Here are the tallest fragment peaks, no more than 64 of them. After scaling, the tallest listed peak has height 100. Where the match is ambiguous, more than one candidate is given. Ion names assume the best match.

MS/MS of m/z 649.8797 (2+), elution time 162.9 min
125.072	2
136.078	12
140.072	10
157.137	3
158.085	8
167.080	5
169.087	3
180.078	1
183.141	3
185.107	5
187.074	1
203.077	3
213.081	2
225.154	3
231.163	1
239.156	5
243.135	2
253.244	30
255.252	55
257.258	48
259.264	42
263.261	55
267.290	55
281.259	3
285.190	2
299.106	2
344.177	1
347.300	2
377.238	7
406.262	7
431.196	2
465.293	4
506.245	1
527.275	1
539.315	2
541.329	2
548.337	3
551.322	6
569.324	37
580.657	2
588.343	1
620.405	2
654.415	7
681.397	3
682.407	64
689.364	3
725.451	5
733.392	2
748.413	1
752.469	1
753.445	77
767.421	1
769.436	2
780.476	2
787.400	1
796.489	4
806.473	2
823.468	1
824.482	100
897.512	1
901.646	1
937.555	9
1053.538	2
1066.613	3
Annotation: imm. Y at 136.078; int(LE) at 243.135; y3-H2O at 344.177; b1 at 406.262; a2 at 541.329; b2 at 569.324; a3 at 654.415; b3 at 682.407; a4 at 725.451; b4 at 753.445; a5 at 796.489; b5-H2O at 806.473; b5 at 824.482; b7 at 1066.613
Interpretation: [+304.2071]-TYLAALETL [almost certain]
Modifications: a TMTpro tag on the N-terminus; Formula: C54[13C]7H100N10[15N]2O18; Monoisotopic mass: 1297.7454 Da; Mass error: -0.4 ppm; Explained intensity: 44%; Cleavages seen: 6 of 8; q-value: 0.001; Measured neutral mass: 1297.745 Da; Specificity: one end was not made by the enzyme; Residues whose order the peaks leave open: L6-E7, T8-L9

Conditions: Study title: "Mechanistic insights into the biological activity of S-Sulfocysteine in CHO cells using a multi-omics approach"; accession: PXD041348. Sample from Cricetulus griseus. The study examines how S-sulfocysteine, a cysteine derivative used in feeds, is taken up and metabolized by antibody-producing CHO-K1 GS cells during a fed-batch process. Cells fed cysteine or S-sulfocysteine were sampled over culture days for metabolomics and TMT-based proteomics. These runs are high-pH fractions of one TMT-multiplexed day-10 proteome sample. Experimental condition: run type: fraction series; strain: CHO-K1 GS; material: cells; extract: tryptic peptides, high pH reversed-phase fraction; fraction: fraction 2. Digestion: trypsin. These spectra were measured on timsTOF Pro.